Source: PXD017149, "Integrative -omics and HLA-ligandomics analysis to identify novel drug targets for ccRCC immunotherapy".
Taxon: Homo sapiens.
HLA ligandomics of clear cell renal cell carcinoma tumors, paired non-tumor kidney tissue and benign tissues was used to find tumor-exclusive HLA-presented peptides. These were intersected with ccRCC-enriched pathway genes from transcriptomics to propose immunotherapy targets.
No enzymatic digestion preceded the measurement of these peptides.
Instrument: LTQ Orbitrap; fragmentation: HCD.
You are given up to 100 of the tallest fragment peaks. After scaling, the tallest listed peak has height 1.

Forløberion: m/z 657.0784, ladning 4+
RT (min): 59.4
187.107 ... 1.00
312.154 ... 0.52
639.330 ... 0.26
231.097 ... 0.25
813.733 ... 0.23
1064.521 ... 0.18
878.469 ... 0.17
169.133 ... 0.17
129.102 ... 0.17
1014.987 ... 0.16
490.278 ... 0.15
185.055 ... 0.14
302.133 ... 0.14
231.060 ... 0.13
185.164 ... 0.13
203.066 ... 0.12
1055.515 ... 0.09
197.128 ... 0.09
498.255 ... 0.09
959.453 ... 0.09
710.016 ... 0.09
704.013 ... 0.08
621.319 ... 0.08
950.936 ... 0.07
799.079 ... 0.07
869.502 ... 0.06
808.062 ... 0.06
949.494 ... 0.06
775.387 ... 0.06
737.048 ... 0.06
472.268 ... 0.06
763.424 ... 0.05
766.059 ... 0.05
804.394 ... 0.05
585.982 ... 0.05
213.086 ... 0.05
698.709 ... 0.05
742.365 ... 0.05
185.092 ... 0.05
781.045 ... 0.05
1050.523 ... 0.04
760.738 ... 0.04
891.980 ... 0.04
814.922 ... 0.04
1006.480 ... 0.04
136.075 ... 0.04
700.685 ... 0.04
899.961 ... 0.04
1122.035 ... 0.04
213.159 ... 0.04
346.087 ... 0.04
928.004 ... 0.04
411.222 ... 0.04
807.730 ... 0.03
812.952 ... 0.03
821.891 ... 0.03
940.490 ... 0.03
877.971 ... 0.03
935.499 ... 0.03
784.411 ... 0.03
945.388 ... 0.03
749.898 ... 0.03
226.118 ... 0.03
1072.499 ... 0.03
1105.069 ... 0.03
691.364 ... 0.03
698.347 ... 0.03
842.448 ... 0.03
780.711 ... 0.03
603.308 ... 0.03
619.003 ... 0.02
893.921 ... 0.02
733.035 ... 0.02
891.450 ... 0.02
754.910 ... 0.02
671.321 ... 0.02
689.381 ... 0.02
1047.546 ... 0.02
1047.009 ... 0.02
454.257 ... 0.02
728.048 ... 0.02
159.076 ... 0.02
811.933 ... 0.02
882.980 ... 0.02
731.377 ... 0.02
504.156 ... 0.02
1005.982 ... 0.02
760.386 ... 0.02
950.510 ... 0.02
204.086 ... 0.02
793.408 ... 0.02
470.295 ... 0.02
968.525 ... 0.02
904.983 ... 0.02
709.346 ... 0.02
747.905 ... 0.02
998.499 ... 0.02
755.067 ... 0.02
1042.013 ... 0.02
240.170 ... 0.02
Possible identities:
* DDDGTGQKQIWRIEGSNKVPVDPA (99%)
Modifications: none
Elemental formula: C112H177N33O40
Precursor error: +0.5 ppm
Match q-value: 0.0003
Protein match: Gelsolin (GSN, P06396)
Position in protein: 440-463
Protein's organism: Homo sapiens
Precursor neutral mass: 2624.284 Da
Stretches of unproven order: G4-T5, G6-K8, W11-E14, G15-S16, P23-A24
Peak assignments: y2 = 187.107, y3 = 302.133, y5 = 498.255, y14++ = 784.411, y16++ = 904.983, y21+++ = 760.738, y22+++ = 799.079, b2 = 231.060, b3 = 346.087, b5 = 504.156, b9 = 945.388, b14++ = 821.891, b16++ = 893.921, b17++ = 950.936, b18++ = 1014.987, b19++ = 1064.521, b19+++ = 710.016, b20+++ = 742.365, b21+++ = 775.387, b22+++ = 813.733, b18-H2O++ = 1005.982, b18-NH3++ = 1006.480, b19-H2O++ = 1055.515, a2 = 203.066, int(GT) = 159.076, int(VP-CO) = 169.133, int(DP-CO) = 185.092, int(VP) = 197.128, int(DP) = 213.086, int(PVD) = 312.154, int(VPVD) = 411.222